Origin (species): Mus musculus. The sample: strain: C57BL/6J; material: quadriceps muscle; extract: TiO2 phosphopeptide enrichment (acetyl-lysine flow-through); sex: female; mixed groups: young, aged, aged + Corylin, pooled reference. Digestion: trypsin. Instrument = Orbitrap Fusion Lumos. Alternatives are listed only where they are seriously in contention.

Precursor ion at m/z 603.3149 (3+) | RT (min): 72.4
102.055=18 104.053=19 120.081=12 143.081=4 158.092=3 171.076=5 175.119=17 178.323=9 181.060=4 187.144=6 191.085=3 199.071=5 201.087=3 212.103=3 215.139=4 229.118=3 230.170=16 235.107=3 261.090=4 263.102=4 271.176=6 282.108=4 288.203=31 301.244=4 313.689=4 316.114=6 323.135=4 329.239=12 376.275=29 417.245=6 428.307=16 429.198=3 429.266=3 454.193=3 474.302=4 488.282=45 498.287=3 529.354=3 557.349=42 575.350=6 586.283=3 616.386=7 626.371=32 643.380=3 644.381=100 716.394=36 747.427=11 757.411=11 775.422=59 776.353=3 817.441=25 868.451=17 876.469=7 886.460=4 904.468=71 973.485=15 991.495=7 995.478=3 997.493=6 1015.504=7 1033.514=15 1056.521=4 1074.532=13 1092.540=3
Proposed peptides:
1) [TMT6plex]-VVESMQ[Deamidated]STLDAEIR - 99%
Elemental formula: C73[13C]4H131N18[15N]O28S; Mass error: -0.4 ppm; Intensity explained: 82%; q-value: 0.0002; Measured neutral mass: 1806.923 Da
Ion assignments:
y1 175.119
y2 288.203
y3 417.245
y4 488.282
y6 716.394
y7 817.441
y9 1033.514
b1 329.239
b2 428.307
b3 557.349
b4 644.381
b5 775.422
b6 904.468
b7 991.495
b8 1092.540
y1-NH3 158.092
y2-NH3 271.176
y5-NH3 586.283
y9-H2O 1015.504
b4-H2O 626.371
b5-H2O 757.411
b6-H2O 886.460
b7-H2O 973.485
b8-H2O 1074.532
a1 301.244
a3 529.354
a4 616.386
a5 747.427
a6 876.469
internal TL-CO 187.144
internal AE 201.087
internal TL 215.139
internal VE 229.118
internal MQ[Deamidated] 261.090
internal DAE 316.114
internal LDAE 429.198
E immonium 102.055
M immonium 104.053
cleaved tag 230.170